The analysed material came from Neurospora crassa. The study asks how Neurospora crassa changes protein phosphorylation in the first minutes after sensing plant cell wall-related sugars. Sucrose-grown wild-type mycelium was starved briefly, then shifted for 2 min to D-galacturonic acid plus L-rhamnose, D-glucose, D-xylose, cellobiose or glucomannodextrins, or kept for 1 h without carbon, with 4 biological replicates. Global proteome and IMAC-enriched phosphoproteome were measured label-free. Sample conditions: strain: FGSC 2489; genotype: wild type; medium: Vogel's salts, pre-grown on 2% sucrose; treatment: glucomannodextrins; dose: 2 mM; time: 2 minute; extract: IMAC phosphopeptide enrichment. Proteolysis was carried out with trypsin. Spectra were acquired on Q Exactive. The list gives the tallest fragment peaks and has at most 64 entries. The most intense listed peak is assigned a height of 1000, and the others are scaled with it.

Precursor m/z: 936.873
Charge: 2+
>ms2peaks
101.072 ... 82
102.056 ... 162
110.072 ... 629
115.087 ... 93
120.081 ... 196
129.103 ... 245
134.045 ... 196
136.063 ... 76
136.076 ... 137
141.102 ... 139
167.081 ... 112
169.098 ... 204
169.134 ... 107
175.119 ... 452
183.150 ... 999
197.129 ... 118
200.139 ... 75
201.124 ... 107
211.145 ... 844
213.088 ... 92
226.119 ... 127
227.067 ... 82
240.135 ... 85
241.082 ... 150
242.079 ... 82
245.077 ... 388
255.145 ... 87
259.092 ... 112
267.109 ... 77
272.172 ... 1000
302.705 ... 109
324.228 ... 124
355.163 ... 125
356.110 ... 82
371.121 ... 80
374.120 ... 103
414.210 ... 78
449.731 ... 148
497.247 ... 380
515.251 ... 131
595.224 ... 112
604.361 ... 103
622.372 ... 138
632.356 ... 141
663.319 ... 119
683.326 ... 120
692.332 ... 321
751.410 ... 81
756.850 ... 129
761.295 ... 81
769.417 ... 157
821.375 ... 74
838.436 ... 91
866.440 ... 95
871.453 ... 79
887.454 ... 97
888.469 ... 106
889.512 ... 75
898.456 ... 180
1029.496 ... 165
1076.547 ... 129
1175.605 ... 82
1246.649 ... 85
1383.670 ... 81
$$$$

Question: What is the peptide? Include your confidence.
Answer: PLLNGHHEMLS[+79.9663]GDEED
Match probability: 99%

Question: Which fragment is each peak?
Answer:
102.056 → imm. E
110.072 → imm. H
134.045 → y1
183.150 → a2
211.145 → b2
241.082 → int. EE-H2O
245.077 → y2-H2O
259.092 → int. EE
267.109 → int. HE
324.228 → b3
374.120 → y3-H2O
449.731 → b8^2
515.251 → b9^2
604.361 → a6
632.356 → b6
692.332 → b13-H3PO4^2
756.850 → b14-H3PO4^2
769.417 → b7
821.375 → b15-H3PO4^2
898.456 → b8
1029.496 → b9

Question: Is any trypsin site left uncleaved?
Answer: It has none.

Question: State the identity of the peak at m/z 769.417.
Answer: m/z 769.417 represents b7, namely the first 7 residues (PLLNGHH), charge 1+.

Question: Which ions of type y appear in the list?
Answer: y1.